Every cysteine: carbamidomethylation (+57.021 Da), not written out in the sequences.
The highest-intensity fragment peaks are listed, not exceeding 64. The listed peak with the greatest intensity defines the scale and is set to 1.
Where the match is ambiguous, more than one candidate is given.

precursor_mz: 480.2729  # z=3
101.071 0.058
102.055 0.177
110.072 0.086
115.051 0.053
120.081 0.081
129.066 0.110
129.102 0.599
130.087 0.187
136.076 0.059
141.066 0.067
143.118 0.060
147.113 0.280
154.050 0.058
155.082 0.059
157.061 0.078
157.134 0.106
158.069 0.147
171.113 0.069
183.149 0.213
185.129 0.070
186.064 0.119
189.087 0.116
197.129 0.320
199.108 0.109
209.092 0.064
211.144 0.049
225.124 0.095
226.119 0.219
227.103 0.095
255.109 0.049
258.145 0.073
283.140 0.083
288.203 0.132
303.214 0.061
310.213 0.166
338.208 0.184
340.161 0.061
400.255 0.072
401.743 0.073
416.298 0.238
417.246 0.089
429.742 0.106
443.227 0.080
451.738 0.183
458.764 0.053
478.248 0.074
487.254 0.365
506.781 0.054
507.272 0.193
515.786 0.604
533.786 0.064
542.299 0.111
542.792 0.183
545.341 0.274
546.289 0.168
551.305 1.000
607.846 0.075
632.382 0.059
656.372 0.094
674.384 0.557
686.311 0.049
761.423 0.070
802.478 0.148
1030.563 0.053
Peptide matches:
  [Gln->pyro-Glu]-QLIAGGNKEELRK (0.99)
PTMs: cyclisation to pyroglutamate on the N-terminus
Formula: C62H107N19O20
Calculated monoisotopic mass: 1437.7940 Da
Precursor mass error: +2.0 ppm
Bonds covered: 10 of 12
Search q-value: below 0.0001
From protein: Phosphopentomutase (Pgm2, Q7TSV4)
Protein's organism: Mus musculus
Neutral mass: 1437.797 Da
Fragment assignments:
y1	147.113
y2	303.214
y3	416.298
y4	545.341
y5	674.384
y6	802.478
y6^2+	401.743
y7^2+	458.764
y9	1030.563
y9^2+	515.786
y10^2+	551.305
y11^2+	607.846
b2	225.124
b3	338.208
y1-18	129.102
y1-17	130.087
y5-18	656.372
y9-18^2+	506.781
y9-17^2+	507.272
y10-18^2+	542.299
y10-17^2+	542.792
a2	197.129
a3	310.213
int. GG	115.051
int. AG	129.066
int. IA-28	157.134
int. IA	185.129
int. KE	258.145
Imm-Q	101.071
Imm-E	102.055

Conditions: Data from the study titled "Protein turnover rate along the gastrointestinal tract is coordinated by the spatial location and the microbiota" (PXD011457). The sample comes from Mus musculus. Recorded for this sample: fraction: SAX fraction pH 11. Proteins were cut into peptides with trypsin. The experiment used HCD for fragmentation.